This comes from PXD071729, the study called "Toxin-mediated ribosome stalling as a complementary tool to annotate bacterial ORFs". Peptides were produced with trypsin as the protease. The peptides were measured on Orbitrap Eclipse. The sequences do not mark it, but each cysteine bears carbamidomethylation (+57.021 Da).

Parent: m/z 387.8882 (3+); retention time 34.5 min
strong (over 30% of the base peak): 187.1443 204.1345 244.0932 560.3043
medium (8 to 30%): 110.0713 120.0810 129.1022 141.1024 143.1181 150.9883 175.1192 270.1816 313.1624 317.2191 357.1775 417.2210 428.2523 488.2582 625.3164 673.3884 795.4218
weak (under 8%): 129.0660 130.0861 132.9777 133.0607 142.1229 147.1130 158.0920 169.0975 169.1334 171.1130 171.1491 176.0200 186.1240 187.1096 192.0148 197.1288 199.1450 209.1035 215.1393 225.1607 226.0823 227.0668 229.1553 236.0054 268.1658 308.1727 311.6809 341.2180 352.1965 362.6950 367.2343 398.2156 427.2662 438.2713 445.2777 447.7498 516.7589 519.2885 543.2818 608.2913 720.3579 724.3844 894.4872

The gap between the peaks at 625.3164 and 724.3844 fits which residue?
Subtraction gives 99.0680, which matches the residue mass of valine (V) (99.0684).

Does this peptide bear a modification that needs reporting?
No, none.

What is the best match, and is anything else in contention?
PAVVAVHAGNAR
Est. probability: 99%

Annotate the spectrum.
488.2582,y5
625.3164,y6
110.0713,immonium H
175.1192,y1
313.1624,y6 2+
795.4218,y8
417.2210,y4
141.1024,a2
270.1816,internal AVV
169.0975,b2
724.3844,y7
268.1658,b3
894.4872,y9
438.2713,b5
362.6950,y7 2+
308.1727,internal AVH
341.2180,internal AVVA
447.7498,y9 2+
158.0920,y1-NH3
398.2156,y8 2+
367.2343,b4
608.2913,y6-NH3